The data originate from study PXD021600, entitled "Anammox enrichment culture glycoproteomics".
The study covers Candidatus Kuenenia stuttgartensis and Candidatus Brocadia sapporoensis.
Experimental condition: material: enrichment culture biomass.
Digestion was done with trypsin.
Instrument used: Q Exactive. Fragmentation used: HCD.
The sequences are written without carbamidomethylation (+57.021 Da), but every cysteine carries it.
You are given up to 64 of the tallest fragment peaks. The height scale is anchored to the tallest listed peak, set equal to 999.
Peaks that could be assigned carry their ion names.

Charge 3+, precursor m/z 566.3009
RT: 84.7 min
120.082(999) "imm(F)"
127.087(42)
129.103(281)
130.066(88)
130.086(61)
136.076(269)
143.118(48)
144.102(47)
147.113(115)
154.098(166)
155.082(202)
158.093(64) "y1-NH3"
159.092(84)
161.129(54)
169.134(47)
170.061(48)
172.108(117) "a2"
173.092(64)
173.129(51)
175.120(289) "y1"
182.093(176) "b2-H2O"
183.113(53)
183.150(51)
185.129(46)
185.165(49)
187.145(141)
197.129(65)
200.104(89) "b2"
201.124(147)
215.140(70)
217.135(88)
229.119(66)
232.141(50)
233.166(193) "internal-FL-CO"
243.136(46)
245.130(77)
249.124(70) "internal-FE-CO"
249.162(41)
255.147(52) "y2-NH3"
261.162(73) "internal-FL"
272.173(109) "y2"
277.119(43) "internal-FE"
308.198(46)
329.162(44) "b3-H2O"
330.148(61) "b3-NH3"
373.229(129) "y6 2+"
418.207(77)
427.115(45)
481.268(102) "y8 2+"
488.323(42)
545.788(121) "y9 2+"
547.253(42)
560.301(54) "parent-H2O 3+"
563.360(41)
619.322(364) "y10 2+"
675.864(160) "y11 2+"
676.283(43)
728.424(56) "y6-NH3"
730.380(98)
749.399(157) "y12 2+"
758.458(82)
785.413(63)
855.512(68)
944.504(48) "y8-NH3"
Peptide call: QAFLFESEGFRIPR [99%]
Precursor mass error: +4.5 ppm
Bond coverage: 8 of 13
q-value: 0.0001
From protein: Phosphoenolpyruvate-protein phosphotransferase (ptsI, Q1PXY6)
Residues: 115-128